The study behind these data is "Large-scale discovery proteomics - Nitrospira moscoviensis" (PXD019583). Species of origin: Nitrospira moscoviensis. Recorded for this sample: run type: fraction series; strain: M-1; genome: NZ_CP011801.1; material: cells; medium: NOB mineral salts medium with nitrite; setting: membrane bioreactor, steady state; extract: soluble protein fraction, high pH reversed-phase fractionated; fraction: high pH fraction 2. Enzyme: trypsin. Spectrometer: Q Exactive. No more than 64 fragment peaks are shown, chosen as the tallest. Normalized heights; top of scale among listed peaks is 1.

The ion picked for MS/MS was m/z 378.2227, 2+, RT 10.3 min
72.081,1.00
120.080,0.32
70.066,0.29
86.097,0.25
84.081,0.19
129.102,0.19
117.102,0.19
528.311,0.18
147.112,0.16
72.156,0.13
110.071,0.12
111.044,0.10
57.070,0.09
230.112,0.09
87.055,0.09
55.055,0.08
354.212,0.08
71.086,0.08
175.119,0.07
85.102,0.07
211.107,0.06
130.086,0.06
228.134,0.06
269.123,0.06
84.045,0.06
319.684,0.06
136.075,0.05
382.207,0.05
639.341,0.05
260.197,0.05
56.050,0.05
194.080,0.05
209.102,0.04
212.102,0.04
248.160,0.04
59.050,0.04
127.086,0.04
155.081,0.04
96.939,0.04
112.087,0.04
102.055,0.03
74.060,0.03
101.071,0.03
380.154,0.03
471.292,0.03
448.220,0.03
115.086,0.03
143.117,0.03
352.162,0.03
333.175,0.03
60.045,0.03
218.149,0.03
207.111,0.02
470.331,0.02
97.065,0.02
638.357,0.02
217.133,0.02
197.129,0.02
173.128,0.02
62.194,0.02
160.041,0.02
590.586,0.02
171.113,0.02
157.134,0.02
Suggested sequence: VQGPNIK, probability 0.95
Modifications: none
Calculated mass: 754.4337 Da
Cleavages seen: 5 of 6
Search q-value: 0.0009
Organism: Nitrospira moscoviensis
Order taken from the database: V1-Q2
Ion assignments: 147.112 (y1) | 260.197 (y2) | 471.292 (y4) | 528.311 (y5) | 228.134 (b2) | 382.207 (b4) | 129.102 (y1-H2O) | 130.086 (y1-NH3) | 639.341 (y6-NH3) | 211.107 (b2-NH3) | 354.212 (a4) | 127.086 (internal GP-CO) | 155.081 (internal GP) | 212.102 (internal PN) | 269.123 (internal GPN) | 70.066 (P immonium) | 72.081 (V immonium) | 84.045 (Q-NH3 immonium) | 84.081 (K-NH3 immonium) | 86.097 (L/I immonium) | 87.055 (N immonium) | 101.071 (Q immonium)